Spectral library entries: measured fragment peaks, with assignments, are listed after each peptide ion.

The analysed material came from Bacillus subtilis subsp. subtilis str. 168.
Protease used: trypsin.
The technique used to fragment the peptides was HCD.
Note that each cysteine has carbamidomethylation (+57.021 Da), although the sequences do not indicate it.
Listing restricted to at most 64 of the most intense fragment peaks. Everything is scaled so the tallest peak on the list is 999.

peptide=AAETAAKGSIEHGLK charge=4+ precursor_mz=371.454
129.102:999 = y1-H2O
499.286:498
129.054:342
173.092:295
840.454:272 = y8
115.086:255 = a2
120.081:248
110.071:222 = imm H
102.055:197 = imm E
111.044:190
285.009:184
240.133:158
355.069:143
147.112:139 = y1
454.276:136 = y4
147.065:131
317.217:122 = y3
101.060:108
130.086:107 = y1-NH3
143.081:106 = b2
402.234:106
299.138:99
155.081:98
145.097:97
583.319:93 = y5
234.123:92
201.086:92
200.139:92
140.070:88
201.123:87
257.128:86
226.154:84
369.710:82
323.207:78
175.086:74
484.779:67 = y9^2
195.089:62
515.288:59
822.452:52 = y8-H2O
200.070:51
581.268:51
286.008:50
327.133:50
520.300:50 = y10^2
968.546:49 = y9
219.148:48
756.427:48
284.122:47
783.437:46 = y7
606.841:45 = y12^2 13C
694.346:44
627.395:43
260.196:42 = y2
185.091:41
217.097:40
308.170:40 = HGL internal
324.130:40 = EHG internal
555.816:38 = y11^2
428.251:38
606.343:36 = y12^2
524.243:35
565.303:35 = y5-H2O
213.086:33
1039.588:33 = y10
Assignment confidence: 99%

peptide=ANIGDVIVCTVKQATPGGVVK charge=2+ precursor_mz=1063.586
556.345:999 = y6
214.154:839
1344.710:541 = y13
129.101:503 = y1-H2O
899.424:484
186.086:468 = b2
770.387:450
553.259:450 = b6-NH3
1443.779:444 = y14
998.488:433
570.287:415 = b6
101.071:406 = imm Q
1474.700:362
242.148:325
311.169:311 = PGGV internal
1111.565:310
471.212:190 = b5
1558.871:189
728.421:187 = y8
120.080:173
1240.609:167
1556.870:157 = y15
212.102:155 = PGG internal
1387.691:155
984.574:153 = y10
283.175:153
657.390:151 = y7
771.378:145
1083.646:143 = y11
454.190:142 = b5-NH3
1184.693:141 = y12
286.139:127 = IGD internal
215.138:125
147.112:118 = y1
765.402:117 = b8-NH3
169.132:110
246.179:108 = y2
710.426:105 = y8-H2O
350.872:104
856.475:104 = y9
385.205:102 = IGDV internal
141.066:99
201.139:99
666.346:97 = b7-NH3
169.061:95 = b2-NH3
350.832:94
549.261:94
315.127:92
110.071:90
197.128:87
313.150:86 = TPGG internal
272.123:85 = GDV internal
211.384:84
339.165:84 = b4-NH3
421.508:82
277.116:81
Assignment confidence: 99%